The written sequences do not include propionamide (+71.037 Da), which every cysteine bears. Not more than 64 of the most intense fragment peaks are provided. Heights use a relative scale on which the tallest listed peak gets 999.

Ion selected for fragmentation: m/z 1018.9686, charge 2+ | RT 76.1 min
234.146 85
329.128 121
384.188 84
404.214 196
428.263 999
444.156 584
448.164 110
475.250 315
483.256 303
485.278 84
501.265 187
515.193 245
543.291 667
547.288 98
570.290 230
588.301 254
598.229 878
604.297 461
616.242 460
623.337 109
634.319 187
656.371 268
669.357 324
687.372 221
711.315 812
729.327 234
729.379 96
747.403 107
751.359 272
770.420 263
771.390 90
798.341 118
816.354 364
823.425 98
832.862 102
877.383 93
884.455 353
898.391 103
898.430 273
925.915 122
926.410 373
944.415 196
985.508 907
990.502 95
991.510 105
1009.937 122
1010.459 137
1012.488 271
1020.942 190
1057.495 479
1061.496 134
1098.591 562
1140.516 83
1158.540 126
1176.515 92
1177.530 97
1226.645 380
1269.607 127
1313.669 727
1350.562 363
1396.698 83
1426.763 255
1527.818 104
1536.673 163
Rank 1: SVVSQSVCDYFFEAQEK
How sure: 99%
PTMs: only the fixed ones
Chemical formula: C90H133N21O31S
Bonds covered: 12 of 16
Protein: AP-3 complex subunit mu-1 (AP3M1, Q9Y2T2)
Neutral mass: 2035.923 Da
Assigned peaks: y3 = 404.214, y4 = 475.250, b5-H2O = 483.256, b5 = 501.265, b6-H2O = 570.290, b6 = 588.301, y5 = 604.297, b7-H2O = 669.357, b7 = 687.372, y6 = 751.359, y13++ = 832.862, y7 = 898.430, y15++ = 925.915, precursor-NH3++ = 1010.459, y8 = 1061.496, y9 = 1176.515, y10 = 1350.562, y12 = 1536.673

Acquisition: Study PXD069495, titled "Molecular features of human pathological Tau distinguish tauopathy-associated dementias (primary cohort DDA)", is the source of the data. In terms of species, the sample is from Homo sapiens. Sample conditions: material: cerebral cortex; clinical group: Alzheimer disease; extract: sarkosyl-insoluble fraction. Proteolytic enzyme: trypsin. The instrument used was timsTOF Pro.